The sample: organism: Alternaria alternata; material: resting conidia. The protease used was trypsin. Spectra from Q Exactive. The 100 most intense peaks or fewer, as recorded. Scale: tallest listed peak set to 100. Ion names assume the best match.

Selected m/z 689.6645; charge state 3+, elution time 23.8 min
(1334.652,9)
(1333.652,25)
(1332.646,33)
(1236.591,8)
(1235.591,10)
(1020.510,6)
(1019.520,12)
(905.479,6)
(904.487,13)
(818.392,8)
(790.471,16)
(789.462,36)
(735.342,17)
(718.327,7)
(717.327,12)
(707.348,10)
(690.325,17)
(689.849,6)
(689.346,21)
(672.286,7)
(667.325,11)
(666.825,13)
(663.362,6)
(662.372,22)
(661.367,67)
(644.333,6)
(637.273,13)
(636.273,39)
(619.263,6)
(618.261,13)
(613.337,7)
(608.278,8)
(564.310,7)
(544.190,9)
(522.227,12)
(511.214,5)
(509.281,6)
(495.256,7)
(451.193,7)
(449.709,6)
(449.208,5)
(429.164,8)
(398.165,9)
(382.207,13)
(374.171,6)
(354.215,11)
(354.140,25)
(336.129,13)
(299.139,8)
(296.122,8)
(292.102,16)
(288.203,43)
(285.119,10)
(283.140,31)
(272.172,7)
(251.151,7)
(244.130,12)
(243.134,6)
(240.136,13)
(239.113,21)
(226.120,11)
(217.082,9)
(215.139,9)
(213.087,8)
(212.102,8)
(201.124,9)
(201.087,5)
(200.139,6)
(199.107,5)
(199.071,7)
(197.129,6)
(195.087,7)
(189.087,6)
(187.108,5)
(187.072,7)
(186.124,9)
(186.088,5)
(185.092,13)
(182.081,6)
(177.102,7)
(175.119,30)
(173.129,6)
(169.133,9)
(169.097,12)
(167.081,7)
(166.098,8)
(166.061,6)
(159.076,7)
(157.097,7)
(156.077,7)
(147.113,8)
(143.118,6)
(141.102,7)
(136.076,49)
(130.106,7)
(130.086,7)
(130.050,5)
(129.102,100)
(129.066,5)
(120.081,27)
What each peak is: y5 = 661.367, y2 = 288.203, b6 = 636.273, y6 = 789.462, y11 = 1332.646, internal PAN = 283.140, y1 = 175.119, immonium F = 120.081, b3 = 354.140, y11 isotope = 1333.652, y5 isotope = 662.372, b2 = 239.113, b7 = 735.342, y6 isotope = 790.471, b3-H2O = 336.129, internal PANV = 382.207, b6-H2O = 618.261, y7 = 904.487, y11^2+ = 666.825, b6 isotope = 637.273, b7-H2O = 717.327, y8 = 1019.520, b5 = 522.227, y11^2+ isotope = 667.325, y10 = 1235.591, y12-H2O^2+ = 707.348, internal DPAN = 398.165, y11 2nd isotope = 1334.652, internal PSEDD = 544.190, internal PSED = 429.164, a6 = 608.278, y10 isotope = 1236.591, internal PSEDDK = 672.286, b7-H2O isotope = 718.327, b4 = 451.193, y4 = 564.310, b6-H2O isotope = 619.263, internal PFE = 374.171
Shortlist:
#1 HTDPANVPSEDDKPFEIR, 99%
Elemental formula: C89H135N25O32 | Intensity explained: 52% | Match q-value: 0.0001 | Neutral mass: 2065.972 Da | Specificity: one end was not made by the enzyme | Order taken from the database: H1-T2, S9-E10, F15-E16